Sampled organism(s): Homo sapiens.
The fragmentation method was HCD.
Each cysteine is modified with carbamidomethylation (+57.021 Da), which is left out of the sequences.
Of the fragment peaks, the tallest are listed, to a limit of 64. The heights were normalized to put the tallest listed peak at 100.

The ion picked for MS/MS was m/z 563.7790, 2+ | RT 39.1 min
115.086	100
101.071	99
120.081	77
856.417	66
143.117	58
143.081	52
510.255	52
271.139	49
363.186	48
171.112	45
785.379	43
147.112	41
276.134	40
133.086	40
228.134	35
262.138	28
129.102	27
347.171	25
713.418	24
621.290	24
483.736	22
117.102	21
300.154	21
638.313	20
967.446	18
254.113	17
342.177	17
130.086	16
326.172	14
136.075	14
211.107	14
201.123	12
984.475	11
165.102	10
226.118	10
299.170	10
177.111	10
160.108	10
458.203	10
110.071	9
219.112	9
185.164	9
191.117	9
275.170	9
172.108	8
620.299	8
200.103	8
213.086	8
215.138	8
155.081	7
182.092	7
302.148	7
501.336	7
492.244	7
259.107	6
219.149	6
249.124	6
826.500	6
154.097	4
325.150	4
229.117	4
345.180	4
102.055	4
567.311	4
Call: [Carbamyl]-VQAFQFTDK, probability 99%
Modified residues: carbamylation on the N-terminus
Chemical formula: C51H75N13O16
Precursor mass error: -1.8 ppm
Cleavages seen: 8 of 8
Source protein: Peroxiredoxin-1 (PRDX1, Q06830)
Location: 160-168
Observed mass: 1125.543 Da
Labelled peaks: 147.112 [y_1], 262.138 [y_2], 363.186 [y_3], 510.255 [y_4], 638.313 [y_5], 785.379 [y_6], 856.417 [y_7], 984.475 [y_8], 143.081 [b_1], 271.139 [b_2], 342.177 [b_3], 129.102 [y_1-H2O], 130.086 [y_1-NH3], 345.180 [y_3-H2O], 492.244 [y_4-H2O], 620.299 [y_5-H2O], 621.290 [y_5-NH3], 967.446 [y_8-NH3], 483.736 [y_8-H2O²⁺], 254.113 [b_2-NH3], 325.150 [b_3-NH3], 115.086 [a_1], 172.108 [internal QA-CO], 191.117 [internal AF-CO], 200.103 [internal QA], 219.112 [internal AF], 249.124 [internal FT], 276.134 [internal FQ], 347.171 [internal QAF], 101.071 [imm(Q)], 120.081 [imm(F)]